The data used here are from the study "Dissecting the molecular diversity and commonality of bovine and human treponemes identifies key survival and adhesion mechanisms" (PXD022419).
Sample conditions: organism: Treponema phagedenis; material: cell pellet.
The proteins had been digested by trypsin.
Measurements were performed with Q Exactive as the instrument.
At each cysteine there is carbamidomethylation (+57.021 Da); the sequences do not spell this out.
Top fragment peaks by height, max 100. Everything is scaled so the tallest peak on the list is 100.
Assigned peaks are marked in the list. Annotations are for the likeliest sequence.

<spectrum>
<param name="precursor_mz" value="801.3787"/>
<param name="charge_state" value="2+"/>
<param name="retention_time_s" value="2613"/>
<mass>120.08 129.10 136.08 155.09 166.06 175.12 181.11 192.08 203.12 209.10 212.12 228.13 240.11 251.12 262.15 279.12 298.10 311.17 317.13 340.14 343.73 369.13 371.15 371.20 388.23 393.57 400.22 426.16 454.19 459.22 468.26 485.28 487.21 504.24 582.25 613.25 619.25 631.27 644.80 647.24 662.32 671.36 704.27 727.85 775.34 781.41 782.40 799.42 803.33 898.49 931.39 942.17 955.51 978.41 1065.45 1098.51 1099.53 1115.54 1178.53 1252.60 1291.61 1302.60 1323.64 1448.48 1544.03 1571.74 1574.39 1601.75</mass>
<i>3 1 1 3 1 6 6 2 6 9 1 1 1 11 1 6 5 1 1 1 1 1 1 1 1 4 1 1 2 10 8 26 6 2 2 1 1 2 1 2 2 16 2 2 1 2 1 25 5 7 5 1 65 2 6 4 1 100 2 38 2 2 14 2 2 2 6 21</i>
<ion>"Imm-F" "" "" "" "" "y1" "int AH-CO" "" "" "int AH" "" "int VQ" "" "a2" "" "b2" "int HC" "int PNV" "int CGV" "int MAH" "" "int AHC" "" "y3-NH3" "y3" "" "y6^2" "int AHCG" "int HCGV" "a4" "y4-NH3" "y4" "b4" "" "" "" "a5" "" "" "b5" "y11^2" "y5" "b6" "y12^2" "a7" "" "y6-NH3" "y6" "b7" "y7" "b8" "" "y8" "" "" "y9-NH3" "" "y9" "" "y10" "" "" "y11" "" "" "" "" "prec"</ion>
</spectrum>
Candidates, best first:
- FMAHCGVQWPNVR - 99%
Elemental formula: C71H104N22O17S2 | Theoretical neutral mass: 1600.7391 Da | Precursor mass error: +2.3 ppm | Protein match: CoA-transferase subunit beta (gctB, A0A0B7GUQ3) | Neutral mass: 1600.743 Da | Residues whose order the peaks leave open: N11-V12